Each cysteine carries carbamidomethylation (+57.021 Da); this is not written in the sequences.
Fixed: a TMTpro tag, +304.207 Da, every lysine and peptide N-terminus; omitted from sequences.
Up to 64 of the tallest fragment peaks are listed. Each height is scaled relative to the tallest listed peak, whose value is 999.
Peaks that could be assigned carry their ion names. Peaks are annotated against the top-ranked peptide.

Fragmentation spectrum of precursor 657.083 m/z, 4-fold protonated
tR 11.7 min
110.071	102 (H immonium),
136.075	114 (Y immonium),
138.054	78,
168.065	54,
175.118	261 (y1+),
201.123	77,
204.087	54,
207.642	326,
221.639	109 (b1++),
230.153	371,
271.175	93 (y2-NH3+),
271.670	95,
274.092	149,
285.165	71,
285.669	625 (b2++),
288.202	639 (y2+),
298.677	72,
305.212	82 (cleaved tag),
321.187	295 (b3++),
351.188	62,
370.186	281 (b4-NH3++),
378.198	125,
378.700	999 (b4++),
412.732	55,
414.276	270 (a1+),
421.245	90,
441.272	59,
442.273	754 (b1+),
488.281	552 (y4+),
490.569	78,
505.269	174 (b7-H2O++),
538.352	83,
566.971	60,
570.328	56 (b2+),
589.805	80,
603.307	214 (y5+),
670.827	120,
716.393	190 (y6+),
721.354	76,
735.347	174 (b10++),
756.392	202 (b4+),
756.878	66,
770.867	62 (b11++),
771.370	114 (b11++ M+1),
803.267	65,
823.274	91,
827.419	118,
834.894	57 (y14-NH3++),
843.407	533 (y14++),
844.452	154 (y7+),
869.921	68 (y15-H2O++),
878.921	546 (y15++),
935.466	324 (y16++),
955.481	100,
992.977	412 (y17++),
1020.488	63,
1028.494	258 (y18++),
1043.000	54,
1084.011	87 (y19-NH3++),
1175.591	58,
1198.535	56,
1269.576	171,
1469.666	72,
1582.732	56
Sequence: HQADIASYQEAIQQLDAELR with a sodium ion in place of a proton (+21.982 Da) (unlocalised), 0.90
Protein match: Neurofilament heavy polypeptide (NEFH, P12036)

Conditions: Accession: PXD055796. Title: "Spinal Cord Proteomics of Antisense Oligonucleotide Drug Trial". Origin (species): Homo sapiens. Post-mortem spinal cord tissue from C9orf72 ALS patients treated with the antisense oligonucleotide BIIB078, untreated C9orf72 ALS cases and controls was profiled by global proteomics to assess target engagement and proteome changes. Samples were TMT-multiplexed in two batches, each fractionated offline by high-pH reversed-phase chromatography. Experimental condition: run type: fraction series; material: spinal cord tissue; extract: high-pH reversed-phase peptide fraction; fraction: 58. Digestion protease: trypsin. These are HCD spectra acquired on Orbitrap Astral.